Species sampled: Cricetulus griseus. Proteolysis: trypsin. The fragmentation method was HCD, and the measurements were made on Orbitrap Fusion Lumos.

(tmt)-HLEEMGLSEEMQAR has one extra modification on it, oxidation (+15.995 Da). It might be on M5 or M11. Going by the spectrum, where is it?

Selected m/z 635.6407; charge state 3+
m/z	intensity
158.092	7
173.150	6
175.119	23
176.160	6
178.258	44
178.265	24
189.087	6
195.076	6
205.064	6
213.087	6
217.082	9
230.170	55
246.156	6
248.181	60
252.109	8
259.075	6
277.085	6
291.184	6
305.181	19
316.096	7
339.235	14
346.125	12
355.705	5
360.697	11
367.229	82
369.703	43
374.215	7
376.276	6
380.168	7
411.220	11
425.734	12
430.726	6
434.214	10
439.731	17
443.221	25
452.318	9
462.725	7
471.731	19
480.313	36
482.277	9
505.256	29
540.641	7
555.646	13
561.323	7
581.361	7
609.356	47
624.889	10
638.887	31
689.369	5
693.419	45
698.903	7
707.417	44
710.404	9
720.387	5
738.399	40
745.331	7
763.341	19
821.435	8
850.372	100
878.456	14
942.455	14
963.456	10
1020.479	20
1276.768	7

(tmt)-HLEEM(ox)GLSEEMQAR, with M5 as the site. The ions b5++ at 443.221, y4 at 505.256 and y7 at 850.372 fit M5 and not M11.

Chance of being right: 0.99
Ions assigned: [(158.092, "y1-NH3"), (175.119, "y1"), (189.087, "int. SE-CO"), (205.064, "int. M(ox)G"), (217.082, "int. SE"), (230.170, "whole tag"), (246.156, "y2"), (259.075, "int. EM(ox)-H2O"), (277.085, "int. EM(ox)"), (305.181, "b3++"), (339.235, "a1"), (346.125, "int. SEE"), (360.697, "b4-H2O++"), (367.229, "b1"), (369.703, "b4++"), (374.215, "y3"), (434.214, "b5-H2O++"), (443.221, "b5++"), (452.318, "a2"), (462.725, "b6-H2O++"), (471.731, "b6++"), (480.313, "b2"), (505.256, "y4"), (581.361, "a3"), (609.356, "b3"), (710.404, "a4"), (720.387, "b4-H2O"), (738.399, "b4"), (745.331, "y6-H2O"), (763.341, "y6"), (821.435, "b5-CH4SO"), (850.372, "y7"), (878.456, "b6-CH4SO"), (942.455, "b6"), (963.456, "y8"), (1020.479, "y9")]